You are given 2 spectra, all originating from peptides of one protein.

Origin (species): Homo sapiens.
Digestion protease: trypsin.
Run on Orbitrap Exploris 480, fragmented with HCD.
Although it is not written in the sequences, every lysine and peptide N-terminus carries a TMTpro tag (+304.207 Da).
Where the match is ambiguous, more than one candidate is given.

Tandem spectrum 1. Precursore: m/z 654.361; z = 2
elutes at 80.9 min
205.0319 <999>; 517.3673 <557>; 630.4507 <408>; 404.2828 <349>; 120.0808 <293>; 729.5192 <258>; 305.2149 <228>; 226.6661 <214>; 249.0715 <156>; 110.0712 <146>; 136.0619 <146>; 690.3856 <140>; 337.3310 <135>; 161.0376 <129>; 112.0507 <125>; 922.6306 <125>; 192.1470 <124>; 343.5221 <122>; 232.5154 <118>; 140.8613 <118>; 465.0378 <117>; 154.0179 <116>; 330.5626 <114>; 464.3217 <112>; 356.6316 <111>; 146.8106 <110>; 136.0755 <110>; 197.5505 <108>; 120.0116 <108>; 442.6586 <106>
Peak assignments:
249.0715  y2 +DD
404.2828  b1 +V
517.3673  b2 +L
630.4507  b3 +L
729.5192  b4 +V
305.2149  intact tag
Putative peptide: VLLVLCGGDD
Assignment confidence: 99%

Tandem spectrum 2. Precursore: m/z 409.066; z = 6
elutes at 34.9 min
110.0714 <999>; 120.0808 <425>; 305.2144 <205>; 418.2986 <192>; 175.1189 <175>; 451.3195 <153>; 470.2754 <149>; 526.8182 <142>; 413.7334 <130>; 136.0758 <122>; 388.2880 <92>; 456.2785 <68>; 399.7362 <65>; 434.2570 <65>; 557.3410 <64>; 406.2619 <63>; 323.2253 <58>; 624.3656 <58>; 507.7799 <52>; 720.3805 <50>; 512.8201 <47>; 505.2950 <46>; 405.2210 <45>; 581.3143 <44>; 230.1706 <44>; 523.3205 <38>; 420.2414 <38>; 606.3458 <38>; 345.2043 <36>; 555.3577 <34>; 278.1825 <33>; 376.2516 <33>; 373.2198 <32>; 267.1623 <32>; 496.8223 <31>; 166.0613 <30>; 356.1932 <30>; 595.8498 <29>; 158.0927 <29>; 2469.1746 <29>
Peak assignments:
175.1189  y1 +R
507.7799  y5++
581.3143  y6++ +F
345.2043  b3++ +NRN
413.7334  b4++ +H
470.2754  b5++ +L
526.8182  b6++ +L
158.0927  y1-NH3
405.2210  b4-NH3++
110.0714  imm H
120.0808  imm F
136.0758  imm Y
305.2144  intact tag
Putative peptide: NRNHLLHVFDEYKR
Assignment confidence: 99%

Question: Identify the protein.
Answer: Annexin A4 (ANXA4, P09525).

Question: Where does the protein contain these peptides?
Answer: NRNHLLHVFDEYKR (201-214), VLLVLCGGDD (310-319).

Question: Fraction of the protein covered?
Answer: Coverage by residue: 24 of 319 (8%).